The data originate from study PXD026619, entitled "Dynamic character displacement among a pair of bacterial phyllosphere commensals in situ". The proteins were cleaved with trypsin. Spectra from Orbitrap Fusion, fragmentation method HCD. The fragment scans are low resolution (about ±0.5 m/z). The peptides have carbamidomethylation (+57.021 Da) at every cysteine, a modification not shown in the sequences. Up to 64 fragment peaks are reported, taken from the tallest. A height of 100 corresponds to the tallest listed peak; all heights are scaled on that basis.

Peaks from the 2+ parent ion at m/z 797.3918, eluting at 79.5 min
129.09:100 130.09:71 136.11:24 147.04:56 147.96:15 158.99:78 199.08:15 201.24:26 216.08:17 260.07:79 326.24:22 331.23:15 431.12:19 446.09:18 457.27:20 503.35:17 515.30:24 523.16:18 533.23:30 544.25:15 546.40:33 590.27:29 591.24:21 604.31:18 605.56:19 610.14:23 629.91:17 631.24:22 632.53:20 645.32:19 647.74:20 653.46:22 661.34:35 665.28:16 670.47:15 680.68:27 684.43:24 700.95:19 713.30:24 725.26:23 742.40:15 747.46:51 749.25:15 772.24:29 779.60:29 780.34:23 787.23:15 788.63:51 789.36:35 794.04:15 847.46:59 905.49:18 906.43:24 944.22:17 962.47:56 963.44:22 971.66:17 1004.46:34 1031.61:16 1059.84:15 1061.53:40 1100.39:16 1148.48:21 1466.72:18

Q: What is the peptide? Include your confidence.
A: KGSMEVDWASGWIK - 99%

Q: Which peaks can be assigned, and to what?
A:
- y1-H2O, 129.09
- y1, 147.04
- imm(W), 158.99
- y2, 260.07
- y4, 503.35
- b5-H2O, 515.30
- b5, 533.23
- b10++, 546.40
- y5, 590.27
- a6, 604.31
- y6, 661.34
- b7, 747.46
- p-H2O++, 788.63
- p-NH3++, 789.36
- y7, 847.46
- y8, 962.47
- y8 isotope, 963.44
- b9, 1004.46
- y9, 1061.53
- b11, 1148.48

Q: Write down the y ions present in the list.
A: y1, y2, y4, y5, y6, y7, y8 and y9.

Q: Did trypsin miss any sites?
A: The count is 1, after K1.